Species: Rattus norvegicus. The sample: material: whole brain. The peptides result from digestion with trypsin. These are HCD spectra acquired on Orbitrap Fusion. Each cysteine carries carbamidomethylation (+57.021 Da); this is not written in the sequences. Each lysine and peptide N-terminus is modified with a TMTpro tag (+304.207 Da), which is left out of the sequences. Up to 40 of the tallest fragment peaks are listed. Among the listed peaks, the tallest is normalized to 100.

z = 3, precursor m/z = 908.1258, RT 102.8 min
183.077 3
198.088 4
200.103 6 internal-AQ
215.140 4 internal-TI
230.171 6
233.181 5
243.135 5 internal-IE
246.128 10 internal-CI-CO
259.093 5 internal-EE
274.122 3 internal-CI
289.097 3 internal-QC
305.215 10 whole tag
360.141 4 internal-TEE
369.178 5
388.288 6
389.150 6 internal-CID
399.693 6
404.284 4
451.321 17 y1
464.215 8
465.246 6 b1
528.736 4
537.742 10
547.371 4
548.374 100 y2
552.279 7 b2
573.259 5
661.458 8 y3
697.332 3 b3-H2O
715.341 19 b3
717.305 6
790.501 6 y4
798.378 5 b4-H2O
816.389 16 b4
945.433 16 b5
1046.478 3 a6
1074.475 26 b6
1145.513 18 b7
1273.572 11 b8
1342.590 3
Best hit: CSYTEEAQCIDGTIEIPK
ID confidence: 99%
Monoisotopic mass: 2721.3487 Da | Error: +2.5 ppm | Bonds covered: 12 of 17 | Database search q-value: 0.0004 | Source protein: Beta-2-glycoprotein 1 (Apoh, P26644) | Position in protein: 259-276 | Species: Rattus norvegicus | Precursor neutral mass: 2721.356 Da